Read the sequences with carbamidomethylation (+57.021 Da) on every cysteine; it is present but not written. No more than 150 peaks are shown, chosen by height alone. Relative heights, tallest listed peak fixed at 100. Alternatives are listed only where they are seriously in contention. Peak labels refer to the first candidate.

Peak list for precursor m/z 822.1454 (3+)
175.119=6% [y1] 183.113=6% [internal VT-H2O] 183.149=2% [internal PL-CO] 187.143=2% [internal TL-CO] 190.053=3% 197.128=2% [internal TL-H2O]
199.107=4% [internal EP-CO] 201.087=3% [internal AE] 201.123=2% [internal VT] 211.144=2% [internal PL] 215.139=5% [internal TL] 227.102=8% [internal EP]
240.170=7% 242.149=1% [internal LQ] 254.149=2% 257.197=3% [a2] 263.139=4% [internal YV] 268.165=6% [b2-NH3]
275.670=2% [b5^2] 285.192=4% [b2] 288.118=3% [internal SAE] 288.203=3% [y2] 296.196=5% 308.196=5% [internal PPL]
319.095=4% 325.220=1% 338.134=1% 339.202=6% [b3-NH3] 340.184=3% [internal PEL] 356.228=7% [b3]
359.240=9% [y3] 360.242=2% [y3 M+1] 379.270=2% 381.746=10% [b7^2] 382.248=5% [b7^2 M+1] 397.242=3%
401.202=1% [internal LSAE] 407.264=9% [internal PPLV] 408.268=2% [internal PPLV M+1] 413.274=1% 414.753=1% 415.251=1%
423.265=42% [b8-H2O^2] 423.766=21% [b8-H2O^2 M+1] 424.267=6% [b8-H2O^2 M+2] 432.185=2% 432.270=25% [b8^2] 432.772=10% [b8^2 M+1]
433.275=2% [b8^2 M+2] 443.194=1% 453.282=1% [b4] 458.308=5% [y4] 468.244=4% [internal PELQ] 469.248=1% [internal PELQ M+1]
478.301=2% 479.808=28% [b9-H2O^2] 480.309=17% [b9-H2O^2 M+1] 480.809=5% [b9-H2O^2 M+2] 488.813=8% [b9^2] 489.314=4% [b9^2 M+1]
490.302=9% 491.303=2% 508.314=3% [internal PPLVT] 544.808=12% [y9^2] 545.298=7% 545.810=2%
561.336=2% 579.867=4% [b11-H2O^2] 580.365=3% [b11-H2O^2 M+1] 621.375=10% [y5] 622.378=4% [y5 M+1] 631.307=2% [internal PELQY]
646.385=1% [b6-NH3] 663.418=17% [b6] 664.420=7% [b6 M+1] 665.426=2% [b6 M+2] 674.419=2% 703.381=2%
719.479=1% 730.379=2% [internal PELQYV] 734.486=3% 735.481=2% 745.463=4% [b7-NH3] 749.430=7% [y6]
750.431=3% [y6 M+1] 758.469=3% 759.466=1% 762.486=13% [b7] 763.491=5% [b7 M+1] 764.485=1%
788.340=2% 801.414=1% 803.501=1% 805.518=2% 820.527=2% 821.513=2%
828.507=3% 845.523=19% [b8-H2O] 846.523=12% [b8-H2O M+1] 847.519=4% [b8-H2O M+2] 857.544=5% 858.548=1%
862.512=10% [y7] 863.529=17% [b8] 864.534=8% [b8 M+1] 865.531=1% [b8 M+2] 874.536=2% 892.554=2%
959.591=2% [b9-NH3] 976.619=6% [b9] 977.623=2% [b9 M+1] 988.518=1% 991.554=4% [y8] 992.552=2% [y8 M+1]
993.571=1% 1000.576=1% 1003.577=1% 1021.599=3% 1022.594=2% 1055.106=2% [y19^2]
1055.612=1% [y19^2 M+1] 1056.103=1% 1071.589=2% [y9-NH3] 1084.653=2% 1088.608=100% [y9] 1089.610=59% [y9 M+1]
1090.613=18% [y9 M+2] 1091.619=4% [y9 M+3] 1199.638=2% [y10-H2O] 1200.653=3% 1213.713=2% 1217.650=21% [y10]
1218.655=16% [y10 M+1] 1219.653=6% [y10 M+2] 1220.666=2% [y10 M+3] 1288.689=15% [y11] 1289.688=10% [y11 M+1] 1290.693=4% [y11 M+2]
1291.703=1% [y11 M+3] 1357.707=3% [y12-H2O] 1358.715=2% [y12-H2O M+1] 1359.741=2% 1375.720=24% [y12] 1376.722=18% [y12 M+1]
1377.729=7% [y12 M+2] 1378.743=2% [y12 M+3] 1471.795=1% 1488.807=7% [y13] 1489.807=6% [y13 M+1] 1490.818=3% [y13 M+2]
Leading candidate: [+43.0058]-KLAPPLVTLLSAEPELQYVALR (confidence 99%)
Molecular formula: C114H190N28O32; Monoisotopic mass: 2463.4101 Da; Share of listed intensity explained: 88%; Bonds covered: 20 of 21; Protein match: AP-1 complex subunit beta-1 (AP1B1, Q10567); Protein positions: 283-304; Species: Homo sapiens

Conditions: Biological source: Homo sapiens. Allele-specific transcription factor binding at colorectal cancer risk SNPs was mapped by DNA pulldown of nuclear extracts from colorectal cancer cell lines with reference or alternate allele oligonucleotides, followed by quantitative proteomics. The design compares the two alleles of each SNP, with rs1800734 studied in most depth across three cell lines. The sample: strain: LoVo. Peptides were produced with trypsin as the protease. The peptide ions were fragmented by HCD.